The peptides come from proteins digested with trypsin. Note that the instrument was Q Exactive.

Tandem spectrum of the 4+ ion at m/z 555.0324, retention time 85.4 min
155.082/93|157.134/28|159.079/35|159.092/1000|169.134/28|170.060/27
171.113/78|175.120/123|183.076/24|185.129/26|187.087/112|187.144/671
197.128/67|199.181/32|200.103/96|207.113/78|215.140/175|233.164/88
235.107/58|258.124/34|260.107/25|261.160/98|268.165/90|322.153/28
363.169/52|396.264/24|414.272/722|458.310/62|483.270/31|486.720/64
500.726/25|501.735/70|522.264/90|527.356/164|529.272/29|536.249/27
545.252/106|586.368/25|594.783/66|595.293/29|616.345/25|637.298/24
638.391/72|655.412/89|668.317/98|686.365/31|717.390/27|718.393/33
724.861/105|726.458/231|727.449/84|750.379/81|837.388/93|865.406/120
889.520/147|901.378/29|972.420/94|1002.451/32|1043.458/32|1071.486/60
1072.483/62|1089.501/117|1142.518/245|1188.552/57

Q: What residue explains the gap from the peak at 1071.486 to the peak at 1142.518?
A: That is a gap of 71.032, so it matches alanine (A) (residue mass 71.037).

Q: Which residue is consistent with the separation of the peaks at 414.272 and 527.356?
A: Gap of 113.084 observed, consistent with residue mass 113.084 for leucine or isoleucine (L/I).

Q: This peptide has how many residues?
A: The peptide has 20 residues.

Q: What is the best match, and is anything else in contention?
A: VAAQHSQDYAAWYAQIPGLK
Posterior probability: 99%
Also possible: none in contention

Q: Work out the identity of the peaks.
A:
* 414.272 = y4
* 527.356 = y5
* 655.412 = y6
* 726.458 = y7
* 889.520 = y8
* 171.113 = b2
* 837.388 = b8
* 500.726 = b9++
* 1071.486 = b10
* 536.249 = b10++
* 1142.518 = b11
* 396.264 = y4-H2O
* 638.391 = y6-NH3
* 155.082 = int. PG
* 200.103 = int. AQ
* 207.113 = int. YA-CO
* 235.107 = int. YA
* 258.124 = int. AW
* 268.165 = int. IPG
* 363.169 = int. YAQ
* 159.092 = immonium W
* 1072.483 = b10 isotope
Likely interfering peptide: TIIFVSHDLDEAFR (3+), giving y1 175.120, b2 215.140, y5 637.298, y6 750.379, y7 865.406, y9 1089.501